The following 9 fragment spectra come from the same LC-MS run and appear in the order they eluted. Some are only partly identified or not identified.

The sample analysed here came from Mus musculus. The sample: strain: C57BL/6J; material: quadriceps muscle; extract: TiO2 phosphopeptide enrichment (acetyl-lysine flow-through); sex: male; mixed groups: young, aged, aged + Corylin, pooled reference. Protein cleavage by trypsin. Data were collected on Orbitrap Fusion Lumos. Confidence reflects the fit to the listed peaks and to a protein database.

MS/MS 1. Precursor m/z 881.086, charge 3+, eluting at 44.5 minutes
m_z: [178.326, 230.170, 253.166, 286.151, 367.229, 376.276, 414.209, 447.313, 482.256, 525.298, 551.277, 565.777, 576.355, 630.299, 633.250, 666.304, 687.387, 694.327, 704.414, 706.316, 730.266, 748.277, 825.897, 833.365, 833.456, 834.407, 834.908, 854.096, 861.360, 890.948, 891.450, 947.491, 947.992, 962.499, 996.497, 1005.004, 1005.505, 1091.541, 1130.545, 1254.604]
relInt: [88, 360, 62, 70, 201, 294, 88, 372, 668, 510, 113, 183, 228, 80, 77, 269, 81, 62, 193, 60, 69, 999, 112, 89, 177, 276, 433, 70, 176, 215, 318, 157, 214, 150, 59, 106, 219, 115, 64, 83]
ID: [TMT6plex]-HDC[Trioxidation]DLLREQYEEEQEAK[TMT6plex]
Match confidence: 90%
Close rivals: nothing close
Mods: a TMT 6/10/11-plex tag on the N-terminus, trioxidation on C3 and a TMT 6/10/11-plex tag on K17
Molecular formula: C104[13C]8H175N27[15N]2O42S
Cleavages seen: 16 of 16
Order not fixed by the main ion series: none
Fragment assignments:
748.277,b4
482.256,b2
834.908,y11^2+ M+1
447.313,y2
230.170,whole tag
891.450,y12^2+ M+1
376.276,y1
834.407,y11^2+
576.355,y3
1005.505,y14^2+ M+1
890.948,y12^2+
947.992,y13^2+ M+1
367.229,b1
704.414,y4
565.777,b7^2+
833.456,y5
861.360,b5
947.491,y13^2+
962.499,y6
1091.541,y7
825.897,y11-NH3^2+
1005.004,y14^2+
833.365,a5
414.209,REQ internal
1254.604,y8
687.387,y4-NH3
630.299,b8^2+
633.250,b3
286.151,RE internal
730.266,b4-H2O
1130.545,b7
694.327,b9^2+
996.497,y14-NH3^2+

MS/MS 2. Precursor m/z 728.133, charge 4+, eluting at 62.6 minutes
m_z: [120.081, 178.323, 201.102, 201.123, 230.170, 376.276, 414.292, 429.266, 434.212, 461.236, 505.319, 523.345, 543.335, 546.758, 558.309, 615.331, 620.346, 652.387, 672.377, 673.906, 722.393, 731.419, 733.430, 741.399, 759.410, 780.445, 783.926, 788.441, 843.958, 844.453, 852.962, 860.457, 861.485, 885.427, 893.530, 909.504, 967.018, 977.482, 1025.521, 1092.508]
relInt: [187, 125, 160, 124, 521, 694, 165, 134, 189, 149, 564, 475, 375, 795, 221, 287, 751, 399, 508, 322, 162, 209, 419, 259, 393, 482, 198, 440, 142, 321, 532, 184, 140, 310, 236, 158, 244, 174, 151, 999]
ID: [TMT6plex]-LAQ[Deamidated]ESTMDVENDK[TMT6plex]QQLDEK[TMT6plex]
Match confidence: 99%
Close rivals: nothing close
Mods: a TMT 6/10/11-plex tag on the N-terminus, deamidation on Q3, a TMT 6/10/11-plex tag on K13 and a TMT 6/10/11-plex tag on K19
Molecular formula: C114[13C]12H208N27[15N]3O45S
Cleavages seen: 14 of 18
Protein: Myosin-1 (Myh1, Q5SX40)
Order not fixed by the main ion series: L1-A2, M7-V9, K13-Q14
Fragment assignments:
620.346,y3
376.276,y1
505.319,y2
852.962,y10^2+
230.170,whole tag
672.377,b4
788.441,y9^2+
733.430,y4
759.410,b5
543.335,b3
673.906,y7^2+
741.399,b5-H2O
731.419,y8^2+
860.457,b6
414.292,b2
843.958,y10-H2O^2+
861.485,y5

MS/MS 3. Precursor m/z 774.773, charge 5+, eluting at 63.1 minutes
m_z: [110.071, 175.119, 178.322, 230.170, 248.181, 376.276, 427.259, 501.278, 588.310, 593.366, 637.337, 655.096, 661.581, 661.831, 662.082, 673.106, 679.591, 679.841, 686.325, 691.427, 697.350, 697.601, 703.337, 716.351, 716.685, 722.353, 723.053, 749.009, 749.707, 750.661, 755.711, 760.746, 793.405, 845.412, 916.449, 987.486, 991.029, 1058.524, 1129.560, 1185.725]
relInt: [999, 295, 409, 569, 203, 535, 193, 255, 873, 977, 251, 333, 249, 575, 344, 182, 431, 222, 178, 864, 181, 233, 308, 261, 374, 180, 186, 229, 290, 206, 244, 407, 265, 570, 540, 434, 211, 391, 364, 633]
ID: [TMT6plex]-S[Phospho]PLRTSLASLRS[Phospho]EQSN[Deamidated]GSVLHEAAAAAADSPAGTR via the M+1 peak
Match confidence: 55%
Close rivals: [TMT6plex]-S[Phospho]PLRTSLASLRS[Phospho]EQSNGSVLHEAAAAAADSPAGTR via the M+2 peak, probability 5%; [TMT6plex]-S[Phospho]PLRTSLASLRSEQS[Phospho]NGSVLHEAAAAAADSPAGTR via the M+2 peak, probability 5%; [TMT6plex]-S[Phospho]PLRTSLASLRSEQSNGS[Phospho]VLHEAAAAAADSPAGTR via the M+2 peak, probability 5%
Fragment assignments (top candidate):
110.071,immonium H
588.310,y6
845.412,y9
230.170,whole tag
916.449,y10
987.486,y11
1058.524,y12
1129.560,y13
703.337,y7
175.119,y1
501.278,y5
427.259,b6-H3PO4^2+

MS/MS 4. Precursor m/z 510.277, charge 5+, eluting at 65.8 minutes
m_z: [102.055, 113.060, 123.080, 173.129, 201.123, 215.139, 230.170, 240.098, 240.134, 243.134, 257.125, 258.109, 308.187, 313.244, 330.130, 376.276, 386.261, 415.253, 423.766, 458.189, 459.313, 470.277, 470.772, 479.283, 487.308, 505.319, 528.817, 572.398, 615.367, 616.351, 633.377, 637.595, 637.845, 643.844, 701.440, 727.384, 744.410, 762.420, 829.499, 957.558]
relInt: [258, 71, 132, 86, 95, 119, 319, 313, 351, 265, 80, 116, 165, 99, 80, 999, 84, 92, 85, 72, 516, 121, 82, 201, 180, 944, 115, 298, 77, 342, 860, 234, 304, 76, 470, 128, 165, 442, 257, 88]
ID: TK[TMT6plex]LEQQVDDLEGSLEQEK[TMT6plex]
Match confidence: 99%
Close rivals: nothing close
Mods: a TMT 6/10/11-plex tag on K2 and a TMT 6/10/11-plex tag on K18
Molecular formula: C103[13C]8H185N25[15N]2O40
Cleavages seen: 11 of 17
Order not fixed by the main ion series: T1-K2, L10-L14
Fragment assignments:
376.276,y1
505.319,y2
633.377,y3
459.313,b2
701.440,b4
762.420,y4
616.351,y3-NH3
230.170,whole tag
240.098,EQ-H2O internal
637.845,prec^4+ M+1
572.398,b3
243.134,LE internal
102.055,immonium E
829.499,b5
637.595,prec^4+
479.283,b6^2+
487.308,y2-H2O
308.187,y3-H2O^2+
744.410,y4-H2O
470.277,b6-H2O^2+
215.139,LE-CO internal
258.109,EQ internal
528.817,b7^2+
201.123,SL internal
415.253,b5^2+
957.558,b6
173.129,SL-CO internal
470.772,b6-NH3^2+
330.130,VDD internal
257.125,QQ internal
615.367,y3-H2O
643.844,b9^2+
458.189,QVDD internal

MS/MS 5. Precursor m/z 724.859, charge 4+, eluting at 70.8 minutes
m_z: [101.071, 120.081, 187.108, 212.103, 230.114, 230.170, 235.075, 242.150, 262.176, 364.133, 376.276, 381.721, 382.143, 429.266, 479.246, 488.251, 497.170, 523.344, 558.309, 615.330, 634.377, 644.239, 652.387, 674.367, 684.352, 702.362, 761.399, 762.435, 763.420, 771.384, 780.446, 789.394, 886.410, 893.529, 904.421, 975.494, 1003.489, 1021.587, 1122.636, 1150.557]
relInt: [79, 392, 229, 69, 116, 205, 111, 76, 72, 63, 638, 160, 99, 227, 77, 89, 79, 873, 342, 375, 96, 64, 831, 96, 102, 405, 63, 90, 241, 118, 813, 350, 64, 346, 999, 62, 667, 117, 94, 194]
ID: [TMT6plex]-AGAEGSSN[Deamidated]VFSM[Oxidation]FDQTQIQEFK[TMT6plex]
Match confidence: 99%
Close rivals: nothing close
Mods: a TMT 6/10/11-plex tag on the N-terminus, deamidation on N8, oxidation on M12 and a TMT 6/10/11-plex tag on K22
Molecular formula: C121[13C]8H196N28[15N]2O43S
Cleavages seen: 15 of 21
Protein: Myosin regulatory light chain 11 (Myl11, P97457)
Order not fixed by the main ion series: A1-A3, S11-Q15
Fragment assignments:
904.421,b8
523.344,y2
652.387,y3
780.446,y4
1003.489,b9
376.276,y1
702.362,b6
120.081,immonium F
615.330,b5
789.394,b7
893.529,y5
558.309,b4
763.420,y4-NH3
429.266,b3
230.170,whole tag
1150.557,b10
381.721,y4-H2O^2+
771.384,b7-H2O
1021.587,y6
230.114,QT internal
235.075,SM[Oxidation] internal
684.352,b6-H2O
382.143,FSM[Oxidation] internal
634.377,y3-H2O
674.367,a6
1122.636,y7
762.435,y4-H2O
497.170,SM[Oxidation]FD internal
101.071,immonium Q
242.150,QI internal
262.176,y2^2+
212.103,QT-H2O internal
886.410,b8-H2O
761.399,a7
364.133,FSM[Oxidation]-H2O internal
975.494,a9

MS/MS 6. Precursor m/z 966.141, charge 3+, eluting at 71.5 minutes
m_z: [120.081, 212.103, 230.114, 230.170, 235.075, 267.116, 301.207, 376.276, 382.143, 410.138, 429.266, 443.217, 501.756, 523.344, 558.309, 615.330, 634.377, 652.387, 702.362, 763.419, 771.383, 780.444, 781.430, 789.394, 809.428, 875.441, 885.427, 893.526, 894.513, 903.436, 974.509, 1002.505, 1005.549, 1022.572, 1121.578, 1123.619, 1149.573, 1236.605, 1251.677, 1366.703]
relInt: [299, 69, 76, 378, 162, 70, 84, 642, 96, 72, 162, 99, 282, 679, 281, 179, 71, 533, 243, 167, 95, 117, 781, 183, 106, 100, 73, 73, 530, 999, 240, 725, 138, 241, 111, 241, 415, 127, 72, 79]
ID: [TMT6plex]-AGAEGSSNVFSM[Oxidation]FDQTQIQ[Deamidated]EFK[TMT6plex]
Match confidence: 95%
Close rivals: nothing close
Mods: a TMT 6/10/11-plex tag on the N-terminus, oxidation on M12, deamidation on Q19 and a TMT 6/10/11-plex tag on K22
Molecular formula: C121[13C]8H196N28[15N]2O43S
Cleavages seen: 19 of 21
Protein: Myosin regulatory light chain 11 (Myl11, P97457)
Order not fixed by the main ion series: G2-A3, M12-F13
Fragment assignments:
903.436,b8
781.430,y4
1002.505,b9
523.344,y2
376.276,y1
652.387,y3
894.513,y5
1149.573,b10
230.170,whole tag
120.081,immonium F
558.309,b4
702.362,b6
1022.572,y6
1123.619,y7
974.509,a9
789.394,b7
615.330,b5
763.419,y4-H2O
429.266,b3
235.075,SM[Oxidation] internal
1005.549,y6-NH3
1236.605,b11
1121.578,a10
875.441,a8
382.143,FSM[Oxidation] internal
771.383,b7-H2O
301.207,b1
1366.703,y9
230.114,QT internal
885.427,b8-H2O
1251.677,y8
410.138,M[Oxidation]FD internal
634.377,y3-H2O
212.103,QT-H2O internal

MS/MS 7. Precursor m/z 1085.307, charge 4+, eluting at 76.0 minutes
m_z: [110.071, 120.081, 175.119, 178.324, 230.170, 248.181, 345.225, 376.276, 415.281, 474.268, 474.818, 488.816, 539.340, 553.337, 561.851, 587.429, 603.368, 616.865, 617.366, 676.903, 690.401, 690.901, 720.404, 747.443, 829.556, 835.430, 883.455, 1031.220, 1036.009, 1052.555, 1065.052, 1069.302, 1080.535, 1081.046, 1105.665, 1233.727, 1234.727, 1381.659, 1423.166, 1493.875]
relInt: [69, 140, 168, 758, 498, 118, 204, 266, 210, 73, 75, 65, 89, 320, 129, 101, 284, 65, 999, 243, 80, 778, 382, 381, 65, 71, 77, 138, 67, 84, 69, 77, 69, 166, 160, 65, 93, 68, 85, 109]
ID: [TMT6plex]-K[TMT6plex]IEFEQFLPM[Oxidation]MQAISNNK[TMT6plex]DQGGYEDFVEGLR via the M+1 peak
Match confidence: 20%
Close rivals: [TMT6plex]-K[TMT6plex]IEFEQFLPM[Oxidation]MQAISNN[Deamidated]K[TMT6plex]DQGGYEDFVEGLR, probability 15%; [TMT6plex]-K[TMT6plex]IEFEQFLPM[Oxidation]MQAISN[Deamidated]NK[TMT6plex]DQGGYEDFVEGLR, probability 15%; [TMT6plex]-K[TMT6plex]IEFEQFLPMM[Oxidation]QAISNNK[TMT6plex]DQ[Deamidated]GGYEDFVEGLR, probability 10%
Fragment assignments (top candidate):
617.366,b6^2+
690.901,b7^2+
230.170,whole tag
720.404,y6
747.443,b8^2+
553.337,b5^2+
415.281,b3^2+
345.225,y3
175.119,y1
1105.665,b5
120.081,immonium F
1493.875,b8
587.429,b1
1234.727,b6 M+1
474.268,y4
835.430,y7
1233.727,b6
488.816,b4^2+
829.556,b3

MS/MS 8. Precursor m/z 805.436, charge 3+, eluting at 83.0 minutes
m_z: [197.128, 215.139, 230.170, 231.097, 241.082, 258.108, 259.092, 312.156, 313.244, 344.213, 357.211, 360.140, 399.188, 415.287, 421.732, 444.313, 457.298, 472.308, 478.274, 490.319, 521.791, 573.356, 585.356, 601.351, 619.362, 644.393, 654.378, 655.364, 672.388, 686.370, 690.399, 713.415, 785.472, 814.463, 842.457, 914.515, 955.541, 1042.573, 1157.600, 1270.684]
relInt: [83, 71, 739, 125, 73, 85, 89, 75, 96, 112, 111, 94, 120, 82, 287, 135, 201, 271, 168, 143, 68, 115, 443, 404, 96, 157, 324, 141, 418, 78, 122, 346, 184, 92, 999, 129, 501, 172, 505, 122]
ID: [TMT6plex]-NLQQEISDLTEQ[Ammonia-loss]IAEGGK[TMT6plex]
Match confidence: 70%
Close rivals: nothing close
Fragment assignments:
842.457,b5
230.170,whole tag
1157.600,b8
955.541,b6
585.356,b3
672.388,y5-H2O
601.351,y4-H2O
713.415,b4
472.308,y3-H2O
457.298,b2
785.472,y6-H2O
1042.573,b7
490.319,y3
914.515,y7
231.097,TE internal
1270.684,b9
690.399,y5
344.213,b1
619.362,y4
814.463,a5
258.108,QE internal
197.128,LT-H2O internal
415.287,y2-H2O
241.082,EQ[Ammonia-loss] internal
215.139,LT internal

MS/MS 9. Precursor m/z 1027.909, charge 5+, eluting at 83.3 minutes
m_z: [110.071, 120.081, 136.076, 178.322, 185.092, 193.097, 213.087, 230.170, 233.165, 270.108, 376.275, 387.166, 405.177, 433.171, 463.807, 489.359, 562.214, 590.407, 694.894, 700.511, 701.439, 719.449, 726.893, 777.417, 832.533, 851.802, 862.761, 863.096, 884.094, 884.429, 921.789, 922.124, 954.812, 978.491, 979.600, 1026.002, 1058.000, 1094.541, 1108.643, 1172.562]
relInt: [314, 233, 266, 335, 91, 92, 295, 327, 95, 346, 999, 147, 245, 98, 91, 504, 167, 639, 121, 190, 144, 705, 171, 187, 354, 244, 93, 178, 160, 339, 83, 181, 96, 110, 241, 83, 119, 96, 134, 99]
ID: [TMT6plex]-LK[TMT6plex]PESM[Oxidation]YETW[Oxidation]EDDLDGIHIVAFAEEADPDGYEFLETLK[TMT6plex]
Match confidence: 35%
Close rivals: nothing close
Fragment assignments:
376.275,y1
719.449,y4
590.407,y3
489.359,y2
832.533,y5
270.108,PDG internal
884.429,b18^3+ M+1
230.170,whole tag
110.071,immonium H
213.087,DP internal
136.076,immonium Y
979.600,y6
120.081,immonium F
700.511,b2
777.417,b9^2+
922.124,b19^3+ M+1
726.893,b8^2+
562.214,ETW[Oxidation]E internal
884.094,b18^3+
701.439,y4-H2O
1108.643,y7
1058.000,b13^2+
978.491,b21^3+
433.171,ETW[Oxidation] internal
954.812,b20^3+
185.092,DP-CO internal
463.807,b4^2+
921.789,b19^3+